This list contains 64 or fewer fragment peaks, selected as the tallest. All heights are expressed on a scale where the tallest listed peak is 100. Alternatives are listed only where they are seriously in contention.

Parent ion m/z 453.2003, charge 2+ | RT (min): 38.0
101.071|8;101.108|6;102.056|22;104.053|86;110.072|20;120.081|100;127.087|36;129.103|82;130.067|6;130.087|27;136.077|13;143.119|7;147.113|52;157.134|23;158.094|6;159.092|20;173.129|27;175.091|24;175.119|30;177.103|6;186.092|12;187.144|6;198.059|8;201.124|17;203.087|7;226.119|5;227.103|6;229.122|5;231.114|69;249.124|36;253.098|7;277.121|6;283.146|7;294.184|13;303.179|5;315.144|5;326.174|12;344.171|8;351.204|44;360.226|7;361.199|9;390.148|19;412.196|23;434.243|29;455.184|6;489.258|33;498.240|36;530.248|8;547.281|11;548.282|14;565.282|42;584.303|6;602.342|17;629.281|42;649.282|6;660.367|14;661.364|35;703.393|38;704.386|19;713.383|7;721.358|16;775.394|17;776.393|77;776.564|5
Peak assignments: 120.081 imm F | 104.053 imm M | 129.103 y1-H2O | 147.113 y1 | 351.204 y3 | 629.281 y5 | 565.282 y5-CH4SO | 249.124 a2 | 498.240 y4 | 434.243 y4-CH4SO | 130.087 y1-NH3 | 102.056 a1 | 390.148 b3-H2O | 294.184 y2 | 283.146 y5-CH4SO++ | 277.121 b2 | 101.108 imm K | 315.144 y5++
Leading candidate: EFMM[Oxidation]GFK
Confidence: 0.99
Not ruled out: nothing close
Mods: oxidation on M4; Formula: C41H60N8O11S2; Precursor mass error: +4.1 ppm; Protein: Small ribosomal subunit protein bS21m (MRP21, P38175); Position in protein: 157-163; Observed mass: 904.386 Da; Order taken from the database: E1-F2

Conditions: Species of origin: Saccharomyces cerevisiae. Sample details: material: mitochondria; genotype: fmp40 deletion; method: Orbitrap Exploris 480, DDA positive mode. The digesting enzyme was trypsin. The fragmentation method was HCD.